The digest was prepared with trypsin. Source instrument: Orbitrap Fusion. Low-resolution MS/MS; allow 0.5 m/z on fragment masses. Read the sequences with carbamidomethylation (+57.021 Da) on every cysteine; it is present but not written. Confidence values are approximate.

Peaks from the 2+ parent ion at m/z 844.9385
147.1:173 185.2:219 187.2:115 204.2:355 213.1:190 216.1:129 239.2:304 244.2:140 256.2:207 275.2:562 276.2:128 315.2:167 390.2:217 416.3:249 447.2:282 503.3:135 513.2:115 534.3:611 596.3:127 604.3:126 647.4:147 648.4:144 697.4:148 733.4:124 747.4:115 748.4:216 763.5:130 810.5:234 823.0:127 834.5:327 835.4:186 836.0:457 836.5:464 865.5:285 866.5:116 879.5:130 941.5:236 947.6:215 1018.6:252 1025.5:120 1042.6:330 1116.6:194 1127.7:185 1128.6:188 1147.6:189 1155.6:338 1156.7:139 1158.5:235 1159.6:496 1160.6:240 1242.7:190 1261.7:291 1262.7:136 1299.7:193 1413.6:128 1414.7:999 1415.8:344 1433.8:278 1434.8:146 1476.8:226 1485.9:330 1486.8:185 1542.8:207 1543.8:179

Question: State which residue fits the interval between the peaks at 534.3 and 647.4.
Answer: The two peaks differ by 113.1; this matches leucine or isoleucine (L/I), residue mass 113.1.

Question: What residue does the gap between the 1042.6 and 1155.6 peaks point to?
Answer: Observed difference: 113.0. Matching residue: leucine or isoleucine (L/I). Residue mass: 113.1.

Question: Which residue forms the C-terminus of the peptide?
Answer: Lysine (K).

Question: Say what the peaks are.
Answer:
147.1  y1
204.2  y2
275.2  y3
390.2  y4
447.2  y5
534.3  y6
647.4  y7
748.4  y8
879.5  y9
1433.8  y14
256.2  b2
596.3  b5
697.4  b6
810.5  b7
941.5  b8
1042.6  b9
1155.6  b10
1242.7  b11
1299.7  b12
1414.7  b13
1485.9  b14
1542.8  b15
187.2  y2-NH3
239.2  b2-NH3
1025.5  b9-NH3
836.0  p-H2O^2
1156.7  b10+i
1415.8  b13+i
1434.8  y14+i
1486.8  b14+i
1543.8  b15+i

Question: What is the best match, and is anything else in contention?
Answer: VRPNETIMTISGDAGK (prob. 99%)